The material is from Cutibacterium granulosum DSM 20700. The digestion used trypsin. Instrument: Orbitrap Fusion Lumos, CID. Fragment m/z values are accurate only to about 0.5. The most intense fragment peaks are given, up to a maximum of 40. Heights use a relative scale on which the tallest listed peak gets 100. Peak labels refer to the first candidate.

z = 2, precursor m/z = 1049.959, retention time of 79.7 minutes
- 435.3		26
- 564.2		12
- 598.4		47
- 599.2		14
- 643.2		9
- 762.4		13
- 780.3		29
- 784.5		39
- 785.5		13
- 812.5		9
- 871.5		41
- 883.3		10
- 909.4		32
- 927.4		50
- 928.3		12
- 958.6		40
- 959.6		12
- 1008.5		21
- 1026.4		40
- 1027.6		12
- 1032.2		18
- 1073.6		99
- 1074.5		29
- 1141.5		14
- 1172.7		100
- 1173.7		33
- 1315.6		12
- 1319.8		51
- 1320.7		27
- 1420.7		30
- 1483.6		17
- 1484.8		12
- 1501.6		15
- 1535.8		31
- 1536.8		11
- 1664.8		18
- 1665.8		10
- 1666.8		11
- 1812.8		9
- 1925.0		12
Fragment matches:
y_3: 435.3
b_5: 564.2
y_4: 598.4
y_4 isotope: 599.2
b_7-H2O: 762.4
b_7: 780.3
y_5: 784.5
y_5 isotope: 785.5
y_6: 871.5
b_8-H2O: 909.4
b_8: 927.4
b_8 isotope: 928.3
y_7: 958.6
y_7 isotope: 959.6
b_9-H2O: 1008.5
b_9: 1026.4
b_9 isotope: 1027.6
y_8: 1073.6
y_8 isotope: 1074.5
b_10: 1141.5
y_9: 1172.7
y_9 isotope: 1173.7
b_12: 1315.6
y_10: 1319.8
y_10 isotope: 1320.7
y_11: 1420.7
b_13-H2O: 1483.6
b_13: 1501.6
y_12: 1535.8
y_12 isotope: 1536.8
b_14: 1664.8
b_14 isotope: 1665.8
y_13: 1666.8
b_16: 1925.0
Potential peptides: {"DTDTMDTFVDSSWYFLR": 0.99}
Modifications: none | Formula: C94H131N21O32S | Share of listed intensity explained: 93% | Bonds covered: 12 of 16 | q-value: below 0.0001 | From protein: Leucine--tRNA ligase (leuS, U1EW46) | Taxon: Cutibacterium granulosum | Precursor neutral mass: 2097.903 Da